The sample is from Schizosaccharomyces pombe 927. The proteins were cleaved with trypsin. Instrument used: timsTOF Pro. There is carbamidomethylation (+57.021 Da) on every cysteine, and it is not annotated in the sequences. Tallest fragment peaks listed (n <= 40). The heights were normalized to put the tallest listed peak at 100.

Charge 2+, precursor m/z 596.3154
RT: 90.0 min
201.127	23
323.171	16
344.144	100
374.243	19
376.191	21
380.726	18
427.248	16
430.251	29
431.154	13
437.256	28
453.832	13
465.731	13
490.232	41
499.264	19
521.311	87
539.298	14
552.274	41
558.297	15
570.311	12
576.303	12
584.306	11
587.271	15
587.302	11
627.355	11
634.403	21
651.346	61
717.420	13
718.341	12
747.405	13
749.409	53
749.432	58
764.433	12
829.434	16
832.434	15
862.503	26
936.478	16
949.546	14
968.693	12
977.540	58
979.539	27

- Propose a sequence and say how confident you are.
  DVDIDLFNIK
Est. probability: 0.99
Lower-ranked matches: nothing close

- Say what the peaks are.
  374.24: y3, 376.19: internal DLF, 490.23: internal DLFN, 521.31: y4, 587.30: prec-H2O^2, 634.40: y5, 749.41: y6, 862.50: y7, 977.54: y8

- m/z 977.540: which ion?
  The peak at m/z 977.540 belongs to y8, i.e. the last 8 residues (DIDLFNIK), charge 1+.

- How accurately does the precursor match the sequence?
  The deviation from the calculated m/z of 596.3164 is -1.7 ppm.